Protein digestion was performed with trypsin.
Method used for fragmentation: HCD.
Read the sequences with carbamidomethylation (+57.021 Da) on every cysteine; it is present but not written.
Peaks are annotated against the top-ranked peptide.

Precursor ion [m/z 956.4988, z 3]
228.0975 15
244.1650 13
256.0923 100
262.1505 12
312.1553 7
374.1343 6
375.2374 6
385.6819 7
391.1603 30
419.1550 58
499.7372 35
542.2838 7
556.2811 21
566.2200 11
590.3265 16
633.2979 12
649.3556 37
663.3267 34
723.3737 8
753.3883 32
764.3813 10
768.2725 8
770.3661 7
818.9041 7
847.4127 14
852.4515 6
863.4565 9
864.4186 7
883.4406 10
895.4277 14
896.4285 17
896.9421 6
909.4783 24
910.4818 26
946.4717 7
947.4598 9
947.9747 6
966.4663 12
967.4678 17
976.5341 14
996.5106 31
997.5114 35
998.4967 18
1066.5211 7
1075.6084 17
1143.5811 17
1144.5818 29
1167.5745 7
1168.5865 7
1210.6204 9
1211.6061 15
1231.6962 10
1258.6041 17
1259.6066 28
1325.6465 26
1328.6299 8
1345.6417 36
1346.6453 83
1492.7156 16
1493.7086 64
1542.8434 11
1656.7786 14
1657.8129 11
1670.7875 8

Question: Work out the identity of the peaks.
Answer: y5 at 649.3556 | y6 at 764.3813 | y7 at 863.4565 | y8 at 976.5341 | y9 at 1075.6084 | y11 at 1231.6962 | y14 at 1542.8434 | b5 at 633.2979 | b6^2 at 385.6819 | b7 at 883.4406 | b8^2 at 499.7372 | b9^2 at 556.2811 | b10 at 1210.6204 | b11 at 1325.6465 | b11^2 at 663.3267 | b14^2 at 818.9041 | b15^2 at 847.4127 | b16^2 at 896.9421 | b17^2 at 946.4717 | VDP internal at 312.1553

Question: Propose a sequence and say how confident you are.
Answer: {"RDFVDHIDLVDPVDGVVLVDPEYLK": 0.99}

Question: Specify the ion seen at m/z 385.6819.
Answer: At m/z 385.6819: b6^2, corresponding to the first 6 residues (RDFVDH), charge 2+.